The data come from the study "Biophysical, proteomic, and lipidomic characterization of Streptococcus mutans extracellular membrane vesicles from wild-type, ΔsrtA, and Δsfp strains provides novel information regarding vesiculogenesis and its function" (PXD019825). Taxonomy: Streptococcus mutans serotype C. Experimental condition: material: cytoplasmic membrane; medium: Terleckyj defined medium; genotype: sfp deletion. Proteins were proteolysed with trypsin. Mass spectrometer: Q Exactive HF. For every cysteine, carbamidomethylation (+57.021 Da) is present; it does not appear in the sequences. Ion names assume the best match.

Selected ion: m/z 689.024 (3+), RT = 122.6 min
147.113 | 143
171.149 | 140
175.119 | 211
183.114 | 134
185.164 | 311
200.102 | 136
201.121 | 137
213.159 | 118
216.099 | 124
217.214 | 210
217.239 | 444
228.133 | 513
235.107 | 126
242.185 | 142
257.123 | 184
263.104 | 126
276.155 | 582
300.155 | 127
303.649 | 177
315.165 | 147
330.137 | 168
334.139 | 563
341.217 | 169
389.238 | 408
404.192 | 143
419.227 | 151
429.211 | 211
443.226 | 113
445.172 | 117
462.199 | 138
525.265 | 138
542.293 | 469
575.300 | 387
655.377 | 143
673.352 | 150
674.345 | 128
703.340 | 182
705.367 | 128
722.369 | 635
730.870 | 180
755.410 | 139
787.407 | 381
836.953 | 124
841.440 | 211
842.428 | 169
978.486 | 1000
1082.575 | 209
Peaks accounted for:
mz,ion
276.16,y2
389.24,y3
575.30,y5
722.37,y6
978.49,y9
228.13,b2
315.17,b3
443.23,b4
542.29,b5
655.38,b6
841.44,b8
525.27,b5-NH3
185.16,int VL-CO
200.10,int AQ
213.16,int VL
216.10,int SQ
235.11,int DF-CO
242.19,int LK
257.12,int GAQ
263.10,int DF
300.16,int LAD
330.14,int NSQ
334.14,int ADF
341.22,int QVL
404.19,int GAQF
429.21,int NSQV
462.20,int QFAD
Leading candidate: INSQVLADFVGAQFADLKE
Confidence: 0.99
Mods: none | Cleavages seen: 11 of 18 | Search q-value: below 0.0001 | Species: Streptococcus mutans